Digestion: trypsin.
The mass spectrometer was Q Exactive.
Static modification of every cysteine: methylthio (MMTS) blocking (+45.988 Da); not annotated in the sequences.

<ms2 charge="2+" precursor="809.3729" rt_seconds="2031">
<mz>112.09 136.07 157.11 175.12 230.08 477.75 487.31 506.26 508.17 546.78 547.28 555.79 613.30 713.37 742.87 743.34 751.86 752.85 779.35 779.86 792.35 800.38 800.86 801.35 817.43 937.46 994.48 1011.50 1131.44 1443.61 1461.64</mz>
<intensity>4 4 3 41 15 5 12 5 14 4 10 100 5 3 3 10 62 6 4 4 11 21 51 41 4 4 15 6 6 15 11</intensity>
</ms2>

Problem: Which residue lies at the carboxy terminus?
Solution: Arginine (R).

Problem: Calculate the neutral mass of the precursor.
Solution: 1616.731 Da, from (m/z − 1.00728) × 2.

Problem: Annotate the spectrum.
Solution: {"112.09": "Imm-R-NH3", "136.07": "Imm-Y", "157.11": "y1-H2O", "175.12": "y1", "230.08": "b2", "477.75": "y8++", "487.31": "y4", "506.26": "y9++", "508.17": "b4", "546.78": "y10-H2O++", "547.28": "y10-NH3++", "555.79": "y10++", "613.30": "y11++", "713.37": "y6-NH3", "743.34": "y13-NH3++", "751.86": "y13++", "800.86": "parent-NH3++", "817.43": "y7", "937.46": "y8-NH3", "994.48": "y9-NH3", "1011.50": "y9", "1131.44": "b10", "1443.61": "b13"}

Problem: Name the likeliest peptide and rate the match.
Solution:
#1 DNYDVGHSNEGVRR | high, 99%

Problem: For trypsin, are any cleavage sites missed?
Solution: 1; cleavage was missed after R13.

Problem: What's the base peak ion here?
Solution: The ion at m/z 555.79 is y10++, corresponding to the last 10 residues (VGHSNEGVRR), charge 2+.

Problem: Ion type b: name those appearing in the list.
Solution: b2, b4, b10 and b13.